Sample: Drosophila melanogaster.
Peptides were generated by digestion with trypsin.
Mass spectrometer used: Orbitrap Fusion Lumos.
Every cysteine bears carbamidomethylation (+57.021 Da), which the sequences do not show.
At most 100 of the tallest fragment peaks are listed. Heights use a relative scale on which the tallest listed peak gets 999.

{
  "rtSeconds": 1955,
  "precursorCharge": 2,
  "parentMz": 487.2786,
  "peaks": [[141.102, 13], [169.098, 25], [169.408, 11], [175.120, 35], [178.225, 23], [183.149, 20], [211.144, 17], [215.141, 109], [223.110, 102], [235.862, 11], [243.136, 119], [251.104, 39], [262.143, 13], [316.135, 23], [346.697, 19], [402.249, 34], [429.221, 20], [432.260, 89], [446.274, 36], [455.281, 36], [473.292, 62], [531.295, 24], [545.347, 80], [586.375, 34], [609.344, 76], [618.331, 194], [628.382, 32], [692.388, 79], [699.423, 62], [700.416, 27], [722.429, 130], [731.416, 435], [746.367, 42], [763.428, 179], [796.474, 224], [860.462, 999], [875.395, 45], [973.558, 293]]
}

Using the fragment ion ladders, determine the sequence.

Precursor at m/z 487.2786 and 2+, hence neutral mass 972.543 Da.

y-ion series, C-terminus onward, starting at 19.018 (water plus a proton):
y1 175.120: +156.102 = R
y 432.260: +257.140 = a gap (could be E + K, or R + T, in either order)
y 545.347: +113.087 = L/I
y 692.388: +147.041 = M(+15.99)
y 763.428: +71.040 = A
y 860.462: +97.034 = P
MH+ minus the last y ion: 113.09 = L/I

Stepping through the b ions from the N-terminus, beginning from a proton (1.007):
b2 211.144: +210.137 = a gap (could be L/I + P, in either order)
b4 429.221: +218.077 = a gap (could be A + M(+15.99), or M + S, in either order)

What the steps support is LPAM(ox)L(257.140 Da)R; they leave the rest open. Read L as L or I.

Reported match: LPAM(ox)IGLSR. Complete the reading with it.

257.140: GLS, 257.138 by calculation
Total: 972.543 Da calculated, 972.543 Da from the precursor.

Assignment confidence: 99%
Peak assignments: internal PA-CO = 141.102; internal PA = 169.098; y1 = 175.120; a2 = 183.149; b2 = 211.144; internal PAM(ox) = 316.135; y6++ = 346.697; b4 = 429.221; y4 = 432.260; parent-CH4SO++ = 455.281; y5 = 545.347; y6-CH4SO = 628.382; y6 = 692.388; y7-CH4SO = 699.423; y7 = 763.428; y8-CH4SO = 796.474; y8 = 860.462; parent = 973.558
Probably mixed in: IEISELNR, charge 2, m/z 487.27; its peaks: b2 = 243.136; y3 = 402.249; y4 = 531.295; y5 = 618.331; y6 = 731.416